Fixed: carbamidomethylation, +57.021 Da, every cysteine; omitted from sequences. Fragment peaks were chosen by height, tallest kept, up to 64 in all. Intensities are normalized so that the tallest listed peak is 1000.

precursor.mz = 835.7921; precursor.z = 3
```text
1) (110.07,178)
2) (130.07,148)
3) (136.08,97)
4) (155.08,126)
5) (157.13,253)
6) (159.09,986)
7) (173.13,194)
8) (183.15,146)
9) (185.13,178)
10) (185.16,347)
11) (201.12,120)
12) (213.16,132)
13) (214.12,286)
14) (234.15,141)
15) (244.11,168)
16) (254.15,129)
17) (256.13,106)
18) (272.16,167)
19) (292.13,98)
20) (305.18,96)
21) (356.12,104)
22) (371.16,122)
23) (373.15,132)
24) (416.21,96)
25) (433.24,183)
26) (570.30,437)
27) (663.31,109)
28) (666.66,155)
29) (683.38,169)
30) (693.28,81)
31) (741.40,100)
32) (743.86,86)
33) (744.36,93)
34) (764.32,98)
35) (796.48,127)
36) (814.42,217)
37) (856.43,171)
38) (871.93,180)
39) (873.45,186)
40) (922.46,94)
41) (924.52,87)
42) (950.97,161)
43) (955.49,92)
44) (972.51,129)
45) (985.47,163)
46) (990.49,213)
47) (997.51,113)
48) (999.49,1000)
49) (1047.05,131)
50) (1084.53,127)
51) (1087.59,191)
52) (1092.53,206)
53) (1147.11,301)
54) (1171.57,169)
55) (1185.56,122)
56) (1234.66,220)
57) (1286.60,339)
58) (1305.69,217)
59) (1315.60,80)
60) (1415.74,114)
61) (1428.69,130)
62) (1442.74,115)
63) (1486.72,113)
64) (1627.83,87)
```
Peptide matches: {"LVSIVDNLHVEKEEALIEEVAR": "60%"}
Matched peaks:
185.16,a2
1147.11,y20 2+
110.07,imm. H
213.16,b2
1047.05,y18 2+
1415.74,y12
997.51,y17 2+

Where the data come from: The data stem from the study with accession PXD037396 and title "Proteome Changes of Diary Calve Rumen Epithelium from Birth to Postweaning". The sample is from Bos taurus. The study follows how the rumen epithelium of dairy calves changes in protein make-up from birth to after weaning. Male Holstein calves were sampled at day 0, 30, 60 and 90 of age, five per age. Their rumen epithelium was profiled by label-free shotgun proteomics. Sample conditions: strain: Holstein; material: rumen epithelium. The sample was digested using trypsin. Acquisition: HCD on Q Exactive HF.